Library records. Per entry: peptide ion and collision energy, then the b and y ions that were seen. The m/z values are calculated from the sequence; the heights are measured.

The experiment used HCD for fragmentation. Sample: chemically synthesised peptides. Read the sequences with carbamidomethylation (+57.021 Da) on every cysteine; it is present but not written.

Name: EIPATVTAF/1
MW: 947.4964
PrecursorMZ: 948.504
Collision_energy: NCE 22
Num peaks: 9
338.171 2 y3
411.224 2 b4
437.239 2 y4
512.271 7 b5
538.287 6 y5
611.340 23 b6
706.377 100 y7
712.388 20 b7
783.425 40 b8

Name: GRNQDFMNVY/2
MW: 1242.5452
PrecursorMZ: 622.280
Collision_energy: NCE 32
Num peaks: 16
182.081 25 y1
281.150 11 y2
286.133 2 b5²⁺
328.173 2 b3
359.667 6 b6²⁺
395.193 1 y3
425.187 3 b7²⁺
456.231 5 b4
482.209 5 b8²⁺
531.743 19 b9²⁺
571.258 44 b5
673.301 1 y5
718.327 44 b6
849.367 38 b7
963.410 100 b8
1062.479 8 b9

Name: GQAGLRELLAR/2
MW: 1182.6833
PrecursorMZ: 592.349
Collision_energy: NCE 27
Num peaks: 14
175.119 100 y1
186.087 55 b2
246.156 7 y2
257.124 9 b3
359.240 6 y3
427.230 6 b5
464.290 6 y8²⁺
472.324 38 y4
499.809 8 y9²⁺
601.367 26 y5
712.374 34 b7
825.458 10 b8
938.542 33 b9
1009.579 85 b10

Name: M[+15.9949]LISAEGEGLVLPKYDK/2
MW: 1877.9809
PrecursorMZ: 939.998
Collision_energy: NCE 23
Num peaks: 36
147.113 4 y1
261.127 31 b2
262.140 6 y2
374.211 55 b3
425.203 9 y3
461.243 7 b4
532.280 6 b5
553.298 4 y4
650.351 100 y5
661.323 14 b6
709.880 3 y13²⁺
718.344 2 b7
753.396 12 y14²⁺
763.435 40 y6
809.431 2 b15²⁺
809.938 28 y15²⁺
847.387 8 b8
862.503 16 y7
866.480 3 y16²⁺
866.945 5 b16²⁺
904.408 6 b9
975.587 4 y8
1017.492 13 b10
1032.609 22 y9
1116.561 24 b11
1161.651 5 y10
1218.673 34 y11
1229.645 24 b12
1326.697 2 b13
1347.715 29 y12
1418.753 15 y13
1454.792 2 b14
1505.785 59 y14
1617.856 3 b15
1618.869 13 y15
1732.883 3 b16

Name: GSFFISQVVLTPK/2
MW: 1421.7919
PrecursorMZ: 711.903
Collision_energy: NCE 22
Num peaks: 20
147.113 9 y1
244.166 36 y2
292.129 10 b3
345.213 37 y3
439.198 33 b4
458.297 6 y4
492.808 5 y9²⁺
552.282 29 b5
557.366 11 y5
566.342 15 y10²⁺
639.876 13 y11²⁺
656.434 14 y6
784.493 44 y7
866.441 6 b8
871.525 100 y8
965.509 8 b9
984.609 48 y9
1078.593 16 b10
1131.677 19 y10
1179.641 9 b11

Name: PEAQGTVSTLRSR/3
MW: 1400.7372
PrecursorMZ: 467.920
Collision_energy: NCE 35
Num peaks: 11
175.119 25 y1
227.103 26 b2
262.151 2 y2
298.140 8 b3
360.212 2 y6²⁺
460.270 3 y8²⁺
488.780 30 y9²⁺
552.810 24 y10²⁺
570.804 6 b11²⁺
588.328 100 y11²⁺
652.849 72 y12²⁺